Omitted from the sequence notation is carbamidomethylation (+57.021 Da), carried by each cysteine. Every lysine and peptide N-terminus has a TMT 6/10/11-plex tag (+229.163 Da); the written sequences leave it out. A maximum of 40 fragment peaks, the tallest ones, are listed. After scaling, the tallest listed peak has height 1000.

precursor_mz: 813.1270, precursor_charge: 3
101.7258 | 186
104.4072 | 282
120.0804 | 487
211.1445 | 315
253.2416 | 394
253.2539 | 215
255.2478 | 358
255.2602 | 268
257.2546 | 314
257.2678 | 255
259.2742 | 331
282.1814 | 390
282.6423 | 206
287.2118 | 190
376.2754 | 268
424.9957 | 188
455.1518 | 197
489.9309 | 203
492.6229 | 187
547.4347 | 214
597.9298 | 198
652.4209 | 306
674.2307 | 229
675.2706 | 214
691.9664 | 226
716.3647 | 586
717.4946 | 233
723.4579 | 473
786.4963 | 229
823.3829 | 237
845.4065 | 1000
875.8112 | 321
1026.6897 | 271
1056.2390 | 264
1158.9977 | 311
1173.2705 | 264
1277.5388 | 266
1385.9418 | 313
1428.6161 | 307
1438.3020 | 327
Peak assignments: immonium F = 120.08; internal PLA = 282.18; y1 = 376.28; y3 = 652.42; b4 = 716.36; y4 = 723.46; b5 = 845.41
Plausible peptides:
#1 EIEDEFSQLPLAIAYLK, probability 90%
Calculated monoisotopic mass: 2436.3558 Da; Precursor error: +1.4 ppm; Share of listed intensity explained: 29%; Cleavages seen: 5 of 16; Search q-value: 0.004; Protein: Mitochondrial import inner membrane translocase subunit TIM50 (MGAL_10B025236, A0A8B6BG61); Location: 141-157; Protein's organism: Mytilus galloprovincialis; Observed mass: 2436.359 Da

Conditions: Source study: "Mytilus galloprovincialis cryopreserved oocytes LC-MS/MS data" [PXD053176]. Sample origin: Mytilus galloprovincialis. Conditions of this sample: material: oocytes; multiplexed conditions: seawater control, DMSO 1.5 M, ethylene glycol 1.5 M, each cryoprotectant with flash freezing or monitored slow freezing; fraction: 5. Proteolytic enzyme: trypsin. Spectrometer: LTQ Orbitrap Elite.